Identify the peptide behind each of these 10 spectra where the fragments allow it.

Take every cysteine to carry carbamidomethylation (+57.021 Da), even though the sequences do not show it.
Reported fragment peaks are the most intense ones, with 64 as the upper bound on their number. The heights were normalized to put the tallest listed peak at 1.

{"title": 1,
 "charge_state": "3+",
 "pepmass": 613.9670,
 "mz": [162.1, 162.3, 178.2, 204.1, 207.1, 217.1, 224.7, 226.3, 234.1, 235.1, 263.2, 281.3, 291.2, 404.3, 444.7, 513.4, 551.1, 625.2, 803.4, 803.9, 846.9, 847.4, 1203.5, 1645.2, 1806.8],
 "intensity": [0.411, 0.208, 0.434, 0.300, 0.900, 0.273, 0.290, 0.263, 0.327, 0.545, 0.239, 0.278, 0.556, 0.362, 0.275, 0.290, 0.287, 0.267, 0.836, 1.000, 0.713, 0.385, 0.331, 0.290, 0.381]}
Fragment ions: none
Candidates, best first: no peptide assigned

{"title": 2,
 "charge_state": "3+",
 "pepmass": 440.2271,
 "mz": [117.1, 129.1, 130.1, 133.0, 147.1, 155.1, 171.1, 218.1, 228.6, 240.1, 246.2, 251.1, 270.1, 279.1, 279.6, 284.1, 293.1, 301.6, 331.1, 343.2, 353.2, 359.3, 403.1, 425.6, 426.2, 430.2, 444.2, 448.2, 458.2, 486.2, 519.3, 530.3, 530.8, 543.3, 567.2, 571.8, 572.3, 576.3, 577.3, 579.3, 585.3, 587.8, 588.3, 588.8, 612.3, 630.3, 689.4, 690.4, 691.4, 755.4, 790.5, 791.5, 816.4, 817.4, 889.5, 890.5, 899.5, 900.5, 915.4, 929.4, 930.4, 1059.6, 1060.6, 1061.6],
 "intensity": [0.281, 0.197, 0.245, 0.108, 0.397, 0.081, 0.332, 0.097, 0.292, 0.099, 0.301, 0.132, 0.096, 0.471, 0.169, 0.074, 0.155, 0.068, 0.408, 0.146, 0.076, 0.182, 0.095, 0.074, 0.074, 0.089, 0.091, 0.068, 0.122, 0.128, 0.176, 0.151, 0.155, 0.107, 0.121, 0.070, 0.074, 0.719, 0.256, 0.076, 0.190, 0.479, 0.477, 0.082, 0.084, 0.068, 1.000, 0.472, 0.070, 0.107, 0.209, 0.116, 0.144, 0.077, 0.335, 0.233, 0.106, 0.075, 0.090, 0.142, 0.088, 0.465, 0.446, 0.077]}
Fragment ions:
m/z 129.1: y1-H2O
m/z 130.1: y1-NH3
m/z 147.1: y1
m/z 246.2: y2
m/z 279.6: y5-H2O 2+
m/z 430.2: y4-H2O
m/z 448.2: y4
m/z 576.3: y5
m/z 577.3: y5 isotope
m/z 630.3: b5
m/z 689.4: y6
m/z 690.4: y6 isotope
Candidates, best first:
1. FES(ph)SVLKTTVK: highly likely
2. FESS(ph)VLKTTVK: less likely
PTMs: phosphorylation on S3; Monoisotopic mass: 1317.6581 Da; Matched intensity: 31%; Bonds covered: 5 of 10; Residues whose order the peaks leave open: F1-V5

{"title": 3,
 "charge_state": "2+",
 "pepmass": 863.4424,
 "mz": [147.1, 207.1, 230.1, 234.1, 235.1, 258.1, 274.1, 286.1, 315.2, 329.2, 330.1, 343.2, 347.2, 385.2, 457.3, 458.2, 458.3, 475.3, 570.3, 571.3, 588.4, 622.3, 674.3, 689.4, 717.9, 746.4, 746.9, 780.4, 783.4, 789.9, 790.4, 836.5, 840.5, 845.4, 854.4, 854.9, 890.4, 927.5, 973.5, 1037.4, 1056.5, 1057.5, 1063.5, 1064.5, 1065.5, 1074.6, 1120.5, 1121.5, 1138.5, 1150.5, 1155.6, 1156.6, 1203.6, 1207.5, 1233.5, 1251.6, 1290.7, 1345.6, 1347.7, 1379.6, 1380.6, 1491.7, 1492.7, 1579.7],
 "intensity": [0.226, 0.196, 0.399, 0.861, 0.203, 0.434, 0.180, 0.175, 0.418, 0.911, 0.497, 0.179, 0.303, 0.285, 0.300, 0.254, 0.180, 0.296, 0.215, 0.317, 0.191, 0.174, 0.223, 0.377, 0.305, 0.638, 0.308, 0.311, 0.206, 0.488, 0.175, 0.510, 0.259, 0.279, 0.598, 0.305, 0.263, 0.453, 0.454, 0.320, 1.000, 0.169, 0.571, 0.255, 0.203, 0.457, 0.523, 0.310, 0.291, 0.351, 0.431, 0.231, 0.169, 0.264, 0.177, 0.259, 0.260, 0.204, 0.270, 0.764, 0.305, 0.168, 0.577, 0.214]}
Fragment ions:
m/z 147.1: y1
m/z 230.1: a2
m/z 258.1: b2
m/z 343.2: a3 or y3-H2O
m/z 457.3: y4-H2O
m/z 475.3: y4
m/z 571.3: b5
m/z 783.4: b7
m/z 840.5: b8
m/z 845.4: y8-H3PO4
m/z 854.4: precursor-H2O 2+
m/z 1056.5: y9
m/z 1138.5: y10-NH3
m/z 1155.6: y10
m/z 1156.6: y10 isotope
m/z 1233.5: b11-H2O
m/z 1251.6: b11
m/z 1347.7: b12-H2O
m/z 1579.7: b14
Candidates, best first:
1. EKLSLVIGQ(deam)N(deam)S(ph)NTLK: more likely than not
2. EKLSLVIGQN(deam)S(ph)NTLK at M+1: less likely
3. EKLSLVIGQ(deam)N(deam)SNT(ph)LK: less likely

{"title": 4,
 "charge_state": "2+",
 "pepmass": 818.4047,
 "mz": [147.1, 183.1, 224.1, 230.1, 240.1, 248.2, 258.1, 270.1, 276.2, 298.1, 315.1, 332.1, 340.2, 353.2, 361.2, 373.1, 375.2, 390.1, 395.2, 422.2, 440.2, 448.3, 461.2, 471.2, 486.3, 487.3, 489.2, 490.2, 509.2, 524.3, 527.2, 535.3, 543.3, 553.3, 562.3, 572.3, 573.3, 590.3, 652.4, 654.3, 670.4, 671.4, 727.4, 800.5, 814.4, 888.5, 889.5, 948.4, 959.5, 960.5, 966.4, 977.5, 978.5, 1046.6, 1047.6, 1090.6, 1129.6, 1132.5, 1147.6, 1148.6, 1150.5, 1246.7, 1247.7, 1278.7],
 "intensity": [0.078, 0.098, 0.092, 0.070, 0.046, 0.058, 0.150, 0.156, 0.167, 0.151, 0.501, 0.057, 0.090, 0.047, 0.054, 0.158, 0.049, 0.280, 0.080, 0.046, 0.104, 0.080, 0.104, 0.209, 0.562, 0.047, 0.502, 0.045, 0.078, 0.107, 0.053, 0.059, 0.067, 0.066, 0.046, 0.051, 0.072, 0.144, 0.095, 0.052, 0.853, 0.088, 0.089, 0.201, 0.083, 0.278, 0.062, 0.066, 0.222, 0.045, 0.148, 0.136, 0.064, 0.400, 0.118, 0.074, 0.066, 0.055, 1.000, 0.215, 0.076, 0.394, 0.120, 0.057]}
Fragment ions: none
Candidates, best first: unidentified

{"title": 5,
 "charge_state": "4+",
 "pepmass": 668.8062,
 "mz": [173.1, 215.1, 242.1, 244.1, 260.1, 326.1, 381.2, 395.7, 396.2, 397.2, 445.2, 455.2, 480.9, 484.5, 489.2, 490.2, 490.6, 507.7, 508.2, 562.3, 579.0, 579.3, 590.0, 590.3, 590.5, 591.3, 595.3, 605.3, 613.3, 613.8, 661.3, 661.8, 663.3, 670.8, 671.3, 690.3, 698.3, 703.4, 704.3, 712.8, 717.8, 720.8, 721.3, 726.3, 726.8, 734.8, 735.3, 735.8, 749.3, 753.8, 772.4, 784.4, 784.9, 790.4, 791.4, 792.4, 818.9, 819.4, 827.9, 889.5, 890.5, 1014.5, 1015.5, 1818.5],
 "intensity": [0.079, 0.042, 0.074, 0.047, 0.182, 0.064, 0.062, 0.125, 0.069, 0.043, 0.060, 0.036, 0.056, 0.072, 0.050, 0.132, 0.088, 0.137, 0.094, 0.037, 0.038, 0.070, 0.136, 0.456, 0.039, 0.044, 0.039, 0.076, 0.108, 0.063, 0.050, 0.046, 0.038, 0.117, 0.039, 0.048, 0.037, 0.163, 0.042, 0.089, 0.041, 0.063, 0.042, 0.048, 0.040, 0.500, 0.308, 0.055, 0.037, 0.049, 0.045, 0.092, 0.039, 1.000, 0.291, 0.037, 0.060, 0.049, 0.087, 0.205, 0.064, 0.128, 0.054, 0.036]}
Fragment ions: none
Candidates, best first: no confident match

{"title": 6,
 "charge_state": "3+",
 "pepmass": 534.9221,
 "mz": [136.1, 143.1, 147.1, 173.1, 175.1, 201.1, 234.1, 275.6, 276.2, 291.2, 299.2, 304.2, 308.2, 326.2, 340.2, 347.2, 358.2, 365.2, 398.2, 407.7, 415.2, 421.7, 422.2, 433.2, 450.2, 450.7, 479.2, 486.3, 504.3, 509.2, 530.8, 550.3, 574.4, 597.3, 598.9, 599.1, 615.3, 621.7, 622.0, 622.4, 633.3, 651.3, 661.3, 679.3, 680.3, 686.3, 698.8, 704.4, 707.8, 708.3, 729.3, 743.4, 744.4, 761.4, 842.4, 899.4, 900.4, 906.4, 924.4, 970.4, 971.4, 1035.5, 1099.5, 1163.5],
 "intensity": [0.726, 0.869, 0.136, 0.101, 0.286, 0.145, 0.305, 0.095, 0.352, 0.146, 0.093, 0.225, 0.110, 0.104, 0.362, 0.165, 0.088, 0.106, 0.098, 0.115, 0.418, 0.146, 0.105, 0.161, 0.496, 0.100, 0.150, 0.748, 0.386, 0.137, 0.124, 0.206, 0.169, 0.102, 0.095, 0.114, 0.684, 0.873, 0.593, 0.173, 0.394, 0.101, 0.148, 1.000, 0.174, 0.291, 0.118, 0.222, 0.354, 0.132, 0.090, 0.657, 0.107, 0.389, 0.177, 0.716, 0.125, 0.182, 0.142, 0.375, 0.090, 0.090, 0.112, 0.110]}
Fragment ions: none
Candidates, best first: no confident match

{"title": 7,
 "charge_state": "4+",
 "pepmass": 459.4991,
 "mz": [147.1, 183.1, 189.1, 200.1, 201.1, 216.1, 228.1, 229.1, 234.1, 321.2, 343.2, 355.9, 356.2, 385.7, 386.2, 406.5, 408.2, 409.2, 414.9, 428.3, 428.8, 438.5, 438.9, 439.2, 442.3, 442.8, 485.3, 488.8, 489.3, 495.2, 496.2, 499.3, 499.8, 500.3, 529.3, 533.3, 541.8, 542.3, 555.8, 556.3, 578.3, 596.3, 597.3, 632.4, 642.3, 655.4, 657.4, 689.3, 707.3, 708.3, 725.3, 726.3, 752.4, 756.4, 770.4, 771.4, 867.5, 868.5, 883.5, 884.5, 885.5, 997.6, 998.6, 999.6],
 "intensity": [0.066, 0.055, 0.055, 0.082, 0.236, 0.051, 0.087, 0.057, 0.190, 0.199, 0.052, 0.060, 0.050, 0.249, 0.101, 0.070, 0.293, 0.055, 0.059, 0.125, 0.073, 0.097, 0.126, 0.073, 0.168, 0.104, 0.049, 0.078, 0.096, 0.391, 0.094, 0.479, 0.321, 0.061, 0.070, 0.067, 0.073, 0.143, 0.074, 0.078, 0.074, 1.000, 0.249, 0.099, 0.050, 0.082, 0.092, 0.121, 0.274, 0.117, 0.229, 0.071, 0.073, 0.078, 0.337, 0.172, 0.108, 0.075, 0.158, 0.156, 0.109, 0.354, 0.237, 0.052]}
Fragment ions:
m/z 147.1: y1
m/z 200.1: a2 or y2-H2O
m/z 201.1: y2-NH3
m/z 228.1: b2
m/z 386.2: b7 2+
m/z 428.3: b4
m/z 442.8: b8 2+
m/z 499.3: b9 2+
m/z 542.3: b5
m/z 555.8: b10 2+
m/z 655.4: y12-H3PO4 2+
m/z 657.4: b6
m/z 707.3: y6-H2O
m/z 725.3: y6
m/z 726.3: y6 isotope
m/z 867.5: b8-NH3
m/z 868.5: b8-NH3 isotope
m/z 997.6: b9
m/z 998.6: b9 isotope
Candidates, best first:
1. NISLNN(deam)NIIIS(ph)NILAK: more likely than not
2. NISLNNN(deam)IIIS(ph)NILAK: less likely
3. NISLN(deam)NNIIIS(ph)NILAK: less likely

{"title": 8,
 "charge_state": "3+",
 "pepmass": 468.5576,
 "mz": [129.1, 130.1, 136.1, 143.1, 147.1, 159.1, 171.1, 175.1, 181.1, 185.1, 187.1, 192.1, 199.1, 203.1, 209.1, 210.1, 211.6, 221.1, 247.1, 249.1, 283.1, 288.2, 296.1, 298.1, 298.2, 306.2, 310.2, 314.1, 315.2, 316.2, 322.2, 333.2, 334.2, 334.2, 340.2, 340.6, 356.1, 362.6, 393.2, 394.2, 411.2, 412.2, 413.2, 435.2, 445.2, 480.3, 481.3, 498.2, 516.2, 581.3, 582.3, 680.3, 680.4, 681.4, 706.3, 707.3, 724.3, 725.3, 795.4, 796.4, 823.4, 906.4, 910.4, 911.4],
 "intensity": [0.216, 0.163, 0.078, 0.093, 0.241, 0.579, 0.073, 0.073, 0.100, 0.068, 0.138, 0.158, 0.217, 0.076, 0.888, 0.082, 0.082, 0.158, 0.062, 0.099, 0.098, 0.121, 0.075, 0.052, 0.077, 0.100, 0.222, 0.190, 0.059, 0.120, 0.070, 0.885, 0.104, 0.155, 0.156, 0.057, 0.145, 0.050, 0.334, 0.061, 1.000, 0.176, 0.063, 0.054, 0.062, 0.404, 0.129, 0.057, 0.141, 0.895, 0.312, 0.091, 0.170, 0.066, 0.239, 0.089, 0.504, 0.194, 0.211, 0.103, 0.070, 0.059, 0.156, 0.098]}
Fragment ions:
m/z 129.1: y1-H2O
m/z 136.1: Imm-Y
m/z 147.1: y1
m/z 199.1: a2
m/z 209.1: b2-H2O
m/z 247.1: y4-H3PO4 2+
m/z 310.2: y2
m/z 314.1: b3
m/z 340.6: b7-H2O 2+
m/z 393.2: b4-H2O
m/z 394.2: b4-H2O isotope
m/z 411.2: b4
m/z 412.2: b4 isotope
m/z 480.3: b5-H2O
m/z 481.3: b5-H2O isotope
m/z 498.2: b5
m/z 680.4: b7-H2O
m/z 681.4: b7-H2O isotope
m/z 706.3: y5
m/z 707.3: y5 isotope
m/z 795.4: b8-H2O
m/z 796.4: b8-H2O isotope
m/z 906.4: y7
Candidates, best first:
1. LLSPSSIN(deam)S(ph)NYK: highly likely
PTMs: deamidation on N8 and phosphorylation on S9; Monoisotopic mass: 1402.6381 Da; Matched intensity: 43%; Bonds covered: 6 of 11; Residues whose order the peaks leave open: L1-S3, S6-I7, N8-N10

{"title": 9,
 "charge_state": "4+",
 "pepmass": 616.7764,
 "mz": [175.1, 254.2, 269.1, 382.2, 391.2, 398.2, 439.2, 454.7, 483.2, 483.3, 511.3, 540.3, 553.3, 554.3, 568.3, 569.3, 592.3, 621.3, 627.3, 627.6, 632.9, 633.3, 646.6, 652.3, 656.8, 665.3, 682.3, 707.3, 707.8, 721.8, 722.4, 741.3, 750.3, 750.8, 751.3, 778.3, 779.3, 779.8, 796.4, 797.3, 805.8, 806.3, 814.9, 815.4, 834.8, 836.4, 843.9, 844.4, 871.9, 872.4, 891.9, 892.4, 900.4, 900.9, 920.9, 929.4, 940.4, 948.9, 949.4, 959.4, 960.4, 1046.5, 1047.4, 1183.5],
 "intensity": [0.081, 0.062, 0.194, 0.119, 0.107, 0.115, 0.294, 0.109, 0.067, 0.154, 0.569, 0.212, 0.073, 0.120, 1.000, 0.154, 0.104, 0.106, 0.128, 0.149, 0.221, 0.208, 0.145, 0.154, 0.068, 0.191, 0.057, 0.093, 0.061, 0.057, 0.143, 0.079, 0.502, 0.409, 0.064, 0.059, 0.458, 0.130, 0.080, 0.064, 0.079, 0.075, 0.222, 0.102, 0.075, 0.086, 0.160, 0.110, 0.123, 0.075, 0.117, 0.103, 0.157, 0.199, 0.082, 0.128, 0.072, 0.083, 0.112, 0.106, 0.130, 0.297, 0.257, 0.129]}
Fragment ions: none
Candidates, best first: unknown

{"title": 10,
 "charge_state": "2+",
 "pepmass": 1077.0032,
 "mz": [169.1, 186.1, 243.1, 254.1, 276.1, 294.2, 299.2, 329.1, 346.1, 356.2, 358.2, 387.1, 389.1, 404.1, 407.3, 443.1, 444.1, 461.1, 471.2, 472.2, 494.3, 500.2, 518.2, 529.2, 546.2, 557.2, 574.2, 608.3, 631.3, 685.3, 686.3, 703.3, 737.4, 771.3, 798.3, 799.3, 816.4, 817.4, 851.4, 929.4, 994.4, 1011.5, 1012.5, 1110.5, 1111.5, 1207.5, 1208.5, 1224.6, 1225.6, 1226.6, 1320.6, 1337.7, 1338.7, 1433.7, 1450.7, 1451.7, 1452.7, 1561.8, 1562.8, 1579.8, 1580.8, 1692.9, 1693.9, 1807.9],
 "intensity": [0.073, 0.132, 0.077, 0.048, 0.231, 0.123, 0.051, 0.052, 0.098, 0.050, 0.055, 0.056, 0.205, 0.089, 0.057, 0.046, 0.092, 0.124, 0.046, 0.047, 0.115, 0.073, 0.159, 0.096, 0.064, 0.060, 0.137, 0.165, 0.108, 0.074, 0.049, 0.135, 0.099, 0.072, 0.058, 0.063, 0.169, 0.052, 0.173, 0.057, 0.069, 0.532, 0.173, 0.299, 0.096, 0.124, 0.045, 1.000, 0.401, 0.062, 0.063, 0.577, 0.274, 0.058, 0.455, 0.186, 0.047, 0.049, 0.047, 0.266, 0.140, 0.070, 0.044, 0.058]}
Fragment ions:
m/z 276.1: y2
m/z 346.1: y3-NH3
m/z 529.2: y9 2+
m/z 703.3: b6-H3PO4
m/z 816.4: y13 2+
m/z 817.4: b7-H3PO4
m/z 1450.7: y12-NH3
m/z 1579.8: b13-H3PO4
m/z 1580.8: b13-H3PO4 isotope
m/z 1692.9: b14-H3PO4
m/z 1693.9: b14-H3PO4 isotope
Candidates, best first:
1. T(ph)LN(deam)IYN(deam)NT(ph)INLIKISEK: less likely
2. TLNIY(ph)NN(deam)TIN(deam)LIKIS(ph)EK: less likely
3. TLNIYNN(deam)T(ph)IN(deam)LIKIS(ph)EK: less likely
4. T(ph)LN(deam)IYNN(deam)T(ph)INLIKISEK: less likely

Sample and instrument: The origin of the sample is Plasmodium berghei anka. Fragment tolerance: 0.5 m/z.